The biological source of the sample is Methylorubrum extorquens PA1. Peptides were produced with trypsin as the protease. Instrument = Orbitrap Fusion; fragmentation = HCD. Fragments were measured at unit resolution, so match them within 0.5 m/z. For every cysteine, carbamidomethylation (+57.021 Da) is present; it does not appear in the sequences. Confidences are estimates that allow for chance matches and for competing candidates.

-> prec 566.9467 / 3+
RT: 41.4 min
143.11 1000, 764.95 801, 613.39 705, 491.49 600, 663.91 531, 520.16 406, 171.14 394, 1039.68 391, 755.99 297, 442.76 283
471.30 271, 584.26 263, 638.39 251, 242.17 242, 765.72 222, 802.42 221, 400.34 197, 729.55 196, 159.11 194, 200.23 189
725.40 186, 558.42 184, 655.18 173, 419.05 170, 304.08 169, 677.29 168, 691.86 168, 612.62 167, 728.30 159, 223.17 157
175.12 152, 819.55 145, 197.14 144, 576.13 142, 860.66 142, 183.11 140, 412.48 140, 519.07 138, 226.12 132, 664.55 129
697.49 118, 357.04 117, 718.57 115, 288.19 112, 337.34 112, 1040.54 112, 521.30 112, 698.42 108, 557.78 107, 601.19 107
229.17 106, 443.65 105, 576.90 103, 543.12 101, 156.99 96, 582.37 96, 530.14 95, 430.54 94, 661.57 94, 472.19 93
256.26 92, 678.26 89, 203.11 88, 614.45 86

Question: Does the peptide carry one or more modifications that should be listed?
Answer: No modification to report.

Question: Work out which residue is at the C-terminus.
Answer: Arginine, symbol R.

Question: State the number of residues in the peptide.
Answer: Number of residues: 15.

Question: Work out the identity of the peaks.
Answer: [(143.11, "a2"), (159.11, "imm. W"), (171.14, "b2"), (175.12, "y1"), (242.17, "b3"), (304.08, "y2"), (491.49, "b9^2+"), (520.16, "y9^2+"), (613.39, "y10^2+"), (663.91, "y11^2+"), (718.57, "y6"), (729.55, "y12^2+"), (764.95, "y13^2+"), (819.55, "y7"), (1039.68, "y9"), (1040.54, "y9 iso1")]

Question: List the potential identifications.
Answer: {"AVAMTWGYTATKNER": "99%"}

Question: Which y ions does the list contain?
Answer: y1, y2, y6, y7, y9, y10, y11, y12 and y13.

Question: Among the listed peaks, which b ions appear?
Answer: b2, b3 and b9.